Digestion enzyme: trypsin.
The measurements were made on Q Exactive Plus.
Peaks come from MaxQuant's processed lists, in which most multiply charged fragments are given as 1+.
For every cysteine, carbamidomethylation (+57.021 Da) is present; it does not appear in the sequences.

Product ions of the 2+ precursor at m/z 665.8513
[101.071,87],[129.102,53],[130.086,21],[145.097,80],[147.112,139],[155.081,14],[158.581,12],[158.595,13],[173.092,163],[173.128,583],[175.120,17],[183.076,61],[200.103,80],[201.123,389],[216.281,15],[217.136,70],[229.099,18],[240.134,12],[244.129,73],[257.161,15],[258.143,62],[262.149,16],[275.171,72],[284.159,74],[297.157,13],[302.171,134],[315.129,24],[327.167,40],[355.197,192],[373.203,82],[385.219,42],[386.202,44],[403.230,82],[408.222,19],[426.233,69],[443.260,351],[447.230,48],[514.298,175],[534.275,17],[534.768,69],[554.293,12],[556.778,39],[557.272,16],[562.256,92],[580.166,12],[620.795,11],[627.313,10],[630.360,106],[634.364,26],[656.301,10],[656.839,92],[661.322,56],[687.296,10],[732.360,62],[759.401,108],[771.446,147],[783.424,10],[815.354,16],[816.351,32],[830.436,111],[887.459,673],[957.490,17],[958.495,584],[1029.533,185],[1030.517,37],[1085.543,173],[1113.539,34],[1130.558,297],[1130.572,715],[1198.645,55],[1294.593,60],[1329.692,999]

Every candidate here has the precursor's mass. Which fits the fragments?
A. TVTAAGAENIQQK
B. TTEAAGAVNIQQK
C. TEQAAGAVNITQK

TVTAAGAENIQQK, listed as A. Count of matched b and y ions: 12 for A, 4 for B and 2 for C.

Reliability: 0.99
What each peak is: imm Q (101.07), y1-18 (129.10), y1-17 (130.09), int(TA-28) (145.10), y1 (147.11), int(TA-18) (155.08), int(TA) (173.09), a2 (173.13), int(AAG) (200.10), b2 (201.12), int(TAA) (244.13), y2-18 (257.16), y2-17 (258.14), y2 (275.17), b3-18 (284.16), b3 (302.17), int(AEN) (315.13), b4-18 (355.20), y3-18 (385.22), y3-17 (386.20), y3 (403.23), b5-18 (426.23), b7-18 (554.29), y5 (630.36), precursor-18^2 (656.84), y6 (759.40), y7 (830.44), y8 (887.46), y9 (958.50), y10 (1029.53), y11 (1130.57)